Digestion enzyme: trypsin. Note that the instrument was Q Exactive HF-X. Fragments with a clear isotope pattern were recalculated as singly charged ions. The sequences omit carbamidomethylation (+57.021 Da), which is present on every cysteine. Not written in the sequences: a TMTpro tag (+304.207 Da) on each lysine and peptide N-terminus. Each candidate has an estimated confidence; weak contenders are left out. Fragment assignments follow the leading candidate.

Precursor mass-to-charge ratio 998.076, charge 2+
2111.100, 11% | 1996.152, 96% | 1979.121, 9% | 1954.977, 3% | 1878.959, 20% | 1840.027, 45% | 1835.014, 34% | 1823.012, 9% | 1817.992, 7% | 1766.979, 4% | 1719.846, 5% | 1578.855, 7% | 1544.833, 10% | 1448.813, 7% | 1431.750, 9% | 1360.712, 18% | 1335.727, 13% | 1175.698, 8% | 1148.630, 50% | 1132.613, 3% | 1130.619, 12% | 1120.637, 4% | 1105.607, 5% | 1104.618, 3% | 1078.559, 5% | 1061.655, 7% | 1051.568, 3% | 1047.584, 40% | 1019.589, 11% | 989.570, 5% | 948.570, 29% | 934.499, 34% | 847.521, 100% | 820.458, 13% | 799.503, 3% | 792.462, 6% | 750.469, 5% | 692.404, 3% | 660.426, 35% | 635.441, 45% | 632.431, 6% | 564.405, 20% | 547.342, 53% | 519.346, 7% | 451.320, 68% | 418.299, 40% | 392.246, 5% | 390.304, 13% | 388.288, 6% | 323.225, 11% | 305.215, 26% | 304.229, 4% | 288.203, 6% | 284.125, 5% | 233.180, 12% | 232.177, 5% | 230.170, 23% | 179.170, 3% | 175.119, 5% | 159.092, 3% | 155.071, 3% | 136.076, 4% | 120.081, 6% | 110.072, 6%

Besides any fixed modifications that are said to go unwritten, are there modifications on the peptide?
Negative.

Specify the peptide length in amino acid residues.
Residues: 12.

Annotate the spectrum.
451.320 -> y1+, 564.405 -> y2+, 635.441 -> y3+, 750.469 -> y4+, 847.521 -> y5+, 948.570 -> y6+, 1061.655 -> y7+, 1175.698 -> y8+, 1335.727 -> y9+, 1448.813 -> y10+, 418.299 -> b1+, 547.342 -> b2+, 660.426 -> b3+, 820.458 -> b4+, 934.499 -> b5+, 1047.584 -> b6+, 1148.630 -> b7+, 1360.712 -> b9+, 1431.750 -> b10+, 1544.833 -> b11+, 1130.619 -> b7-H2O+, 390.304 -> a1+, 519.346 -> a2+, 632.431 -> a3+, 792.462 -> a4+, 1019.589 -> a6+, 1120.637 -> a7+, 989.570 -> prec-NH3++, 284.125 -> internal PDA, 305.215 -> whole tag

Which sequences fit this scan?
LEICNLTPDALK - firm

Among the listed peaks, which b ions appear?
b1, b2, b3, b4, b5, b6, b7, b9, b10 and b11.

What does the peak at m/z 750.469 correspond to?
The ion observed at m/z 750.469 is y4+. It represents the last 4 residues (DALK), charge 1+.

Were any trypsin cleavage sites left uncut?
None.